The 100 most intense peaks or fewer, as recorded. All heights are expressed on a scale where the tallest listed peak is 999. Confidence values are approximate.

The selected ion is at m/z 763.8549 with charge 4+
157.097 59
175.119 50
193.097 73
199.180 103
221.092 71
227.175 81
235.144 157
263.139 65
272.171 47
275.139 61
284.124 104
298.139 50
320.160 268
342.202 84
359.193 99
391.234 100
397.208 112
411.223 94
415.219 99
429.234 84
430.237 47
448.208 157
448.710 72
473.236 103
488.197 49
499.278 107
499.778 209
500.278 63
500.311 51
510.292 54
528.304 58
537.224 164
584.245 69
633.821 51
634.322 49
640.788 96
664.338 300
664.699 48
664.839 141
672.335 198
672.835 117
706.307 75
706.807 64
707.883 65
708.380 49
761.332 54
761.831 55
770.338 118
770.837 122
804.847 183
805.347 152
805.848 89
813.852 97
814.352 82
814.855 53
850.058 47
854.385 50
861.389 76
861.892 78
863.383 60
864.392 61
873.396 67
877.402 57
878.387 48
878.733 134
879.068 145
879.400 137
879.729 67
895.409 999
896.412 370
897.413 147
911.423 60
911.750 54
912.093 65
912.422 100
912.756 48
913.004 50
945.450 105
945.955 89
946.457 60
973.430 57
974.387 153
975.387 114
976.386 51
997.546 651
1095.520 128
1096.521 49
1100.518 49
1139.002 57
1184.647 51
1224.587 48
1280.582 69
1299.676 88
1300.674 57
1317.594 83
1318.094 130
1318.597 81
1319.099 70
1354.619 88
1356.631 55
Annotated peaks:
y3 +PDK	359.193
y4 +N	473.236
y8	895.409
y8++	448.208
y10 +SI	1095.520
y12 +MQ	1354.619
y17++	945.450
y24++	1317.594
y24+++	878.733
b2 +VG	157.097
b3 +Y	320.160
y8-H2O	877.402
y8-NH3	878.387
PGMHN internal	537.224
y8++ isotope	448.710
y24+++ isotope	879.068
y24+++ 2nd isotope	879.400
y24+++ 3rd isotope	879.729
y8 isotope	896.412
y8 2nd isotope	897.413
y17++ isotope	945.955
y17++ 2nd isotope	946.457
y10 isotope	1096.521
y24++ isotope	1318.094
y24++ 2nd isotope	1318.597
y24++ 3rd isotope	1319.099
Proposed peptide: VGYVSSDFGNHPTSHLMQSIPGMHNPDK (0.99)
Mods: none
From protein: UDP-N-acetylglucosamine--peptide N-acetylglucosaminyltransferase 110 kDa subunit (OGT, O15294)
Residues: 558-585
Measured neutral mass: 3051.390 Da

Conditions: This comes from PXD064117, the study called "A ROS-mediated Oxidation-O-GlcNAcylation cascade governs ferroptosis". Sample species: Homo sapiens. Sample conditions: material: gel band of OGT protein; extract: SDS-PAGE in-gel trypsin digest. Proteins were subjected to digestion with trypsin. Precursors were fragmented using HCD; instrument: Orbitrap Fusion Lumos.